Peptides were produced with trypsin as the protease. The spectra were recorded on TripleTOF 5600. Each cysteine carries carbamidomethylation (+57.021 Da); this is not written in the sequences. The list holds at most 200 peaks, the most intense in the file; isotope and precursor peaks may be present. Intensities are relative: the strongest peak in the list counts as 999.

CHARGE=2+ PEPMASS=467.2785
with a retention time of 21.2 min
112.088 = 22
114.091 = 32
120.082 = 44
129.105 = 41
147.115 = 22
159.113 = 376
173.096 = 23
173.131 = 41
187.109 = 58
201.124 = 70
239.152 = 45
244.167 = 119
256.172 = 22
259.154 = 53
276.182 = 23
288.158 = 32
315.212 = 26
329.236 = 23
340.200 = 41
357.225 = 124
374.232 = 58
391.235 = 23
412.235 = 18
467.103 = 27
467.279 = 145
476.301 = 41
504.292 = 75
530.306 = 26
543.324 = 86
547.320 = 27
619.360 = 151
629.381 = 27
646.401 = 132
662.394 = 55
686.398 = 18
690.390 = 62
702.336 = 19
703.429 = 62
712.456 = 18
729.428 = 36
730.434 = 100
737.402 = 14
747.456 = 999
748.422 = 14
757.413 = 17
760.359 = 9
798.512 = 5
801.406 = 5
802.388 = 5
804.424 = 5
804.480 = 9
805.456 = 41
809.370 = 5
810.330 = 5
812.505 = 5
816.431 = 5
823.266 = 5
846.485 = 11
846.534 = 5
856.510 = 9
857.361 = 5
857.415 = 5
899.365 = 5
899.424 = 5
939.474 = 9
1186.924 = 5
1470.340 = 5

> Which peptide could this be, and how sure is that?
{"SVTVRFPK": 0.99}

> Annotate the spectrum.
112.09: imm. R-NH3
120.08: imm. F
129.11: y1-H2O
147.12: y1
159.11: a2
173.13: int(VT-CO)
187.11: b2
201.12: int(VT)
244.17: y2
288.16: b3
357.23: int(TVR)
374.23: y6++
391.24: y3
467.28: precursor++
504.29: int(TVRF)
530.31: y4-NH3
543.32: b5
629.38: y5-NH3
646.40: y5
690.39: b6
730.43: y6-NH3
747.46: y6
846.53: y7

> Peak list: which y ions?
y1, y2, y3, y5, y6 and y7.

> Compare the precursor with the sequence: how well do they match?
Theory gives m/z 467.2795; the error is then -2.0 ppm.

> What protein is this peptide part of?
Serpin family A member 1 (SERPINA1, G1TFV7), residues 347 to 354; it is shared, with other genes numbering 3.